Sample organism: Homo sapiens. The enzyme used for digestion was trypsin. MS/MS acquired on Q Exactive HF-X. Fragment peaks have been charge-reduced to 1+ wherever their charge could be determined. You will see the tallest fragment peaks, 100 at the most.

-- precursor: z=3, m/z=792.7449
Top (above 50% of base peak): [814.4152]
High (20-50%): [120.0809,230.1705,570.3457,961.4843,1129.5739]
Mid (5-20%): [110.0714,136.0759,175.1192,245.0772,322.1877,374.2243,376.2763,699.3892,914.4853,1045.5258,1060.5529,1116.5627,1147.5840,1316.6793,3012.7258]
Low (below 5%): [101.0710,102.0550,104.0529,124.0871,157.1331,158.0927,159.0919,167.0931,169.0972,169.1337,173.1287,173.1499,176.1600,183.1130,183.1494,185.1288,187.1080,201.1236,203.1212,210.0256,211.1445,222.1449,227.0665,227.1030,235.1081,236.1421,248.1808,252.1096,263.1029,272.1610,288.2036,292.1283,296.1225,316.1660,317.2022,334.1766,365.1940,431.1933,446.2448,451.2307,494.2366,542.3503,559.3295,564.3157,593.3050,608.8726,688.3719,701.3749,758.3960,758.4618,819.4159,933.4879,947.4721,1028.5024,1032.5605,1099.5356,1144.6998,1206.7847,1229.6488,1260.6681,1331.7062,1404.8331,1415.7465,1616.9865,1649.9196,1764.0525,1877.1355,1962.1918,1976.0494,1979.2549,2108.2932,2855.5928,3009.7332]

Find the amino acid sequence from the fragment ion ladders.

Precursor neutral mass is 2375.213 Da (m/z 792.7449, charge state 3+).

y ladder from the C-terminus, baseline water + proton = 19.018:
y1 175.1192: +156.1014 = R
y2 322.1877: +147.0685 = F
y3 451.2307: +129.0430 = E
y4 564.3157: +113.0850 = L/I
y5 701.3749: +137.0592 = H
y6 758.3960: +57.0211 = G
y? 914.4853: +156.0893 = a gap, perhaps R, or G + V
y? 1045.5258: +131.0405 = M
y? 1116.5627: +71.0369 = A
y? 1229.6488: +113.0861 = L/I
y? 1316.6793: +87.0305 = S
y? 1415.7465: +99.0672 = V
From the end of the y ladder to the whole peptide (MH+): 960.47 = a stretch that the mass alone does not identify

b ladder as read from the N-terminus, with a proton (1.007) as the base:
b1 317.2022: +316.1949 = S with the terminal +229.16
b2 374.2243: +57.0221 = G
b4 570.3457: +196.1214 = a gap, perhaps P + V
b5 699.3892: +129.0435 = E
b6 814.4152: +115.0260 = D
b7 961.4843: +147.0691 = F
b8 1060.5529: +99.0686 = V
b9 1147.5840: +87.0311 = S
b10 1260.6681: +113.0841 = L/I
b11 1331.7062: +71.0381 = A

Partial sequence: [TMT6plex]-SG[196.1214 Da]EDFVSLAM[156.0893 Da]GHLEFR. Read L as L or I.

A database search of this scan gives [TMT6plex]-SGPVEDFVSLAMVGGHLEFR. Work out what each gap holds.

196.1214 = PV (calculated 196.121)
156.0893 = VG (calculated 156.090)
Its calculated mass is 2375.215 Da, and the precursor gives 2375.213.

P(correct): 99%
Peak assignments: b6 = 814.4152; F immonium = 120.0809; b7 = 961.4843; b4 = 570.3457; whole tag = 230.1705; b9-H2O = 1129.5739; y10 = 1116.5627; y8 = 914.4853; y9 = 1045.5258; b5 = 699.3892; y12 = 1316.6793; y2 = 322.1877; b9 = 1147.5840; H immonium = 110.0714; b8 = 1060.5529; y1 = 175.1192; internal ED = 245.0772; b2 = 374.2243; internal FVS-H2O = 316.1660; y11 = 1229.6488; y6 = 758.3960; internal SL = 201.1236; a4 = 542.3503; internal GGH = 252.1096; y4 = 564.3157; a7 = 933.4879; internal ED-H2O = 227.0665; M immonium = 104.0529; internal DF-CO = 235.1081; internal SL-CO = 173.1287; y3 = 451.2307; E immonium = 102.0550; internal VS = 187.1080; internal SLA = 272.1610; b11 = 1331.7062; b1 = 317.2022; a8 = 1032.5605; internal GGHL = 365.1940; y1-NH3 = 158.0927; y13 = 1415.7465; y5 = 701.3749; internal VS-H2O = 169.0972; internal LA-CO = 157.1331; internal DF = 263.1029; b10 = 1260.6681; internal SL-H2O = 183.1130; internal LA = 185.1288; y10-NH3 = 1099.5356; y9-NH3 = 1028.5024; internal FVS = 334.1766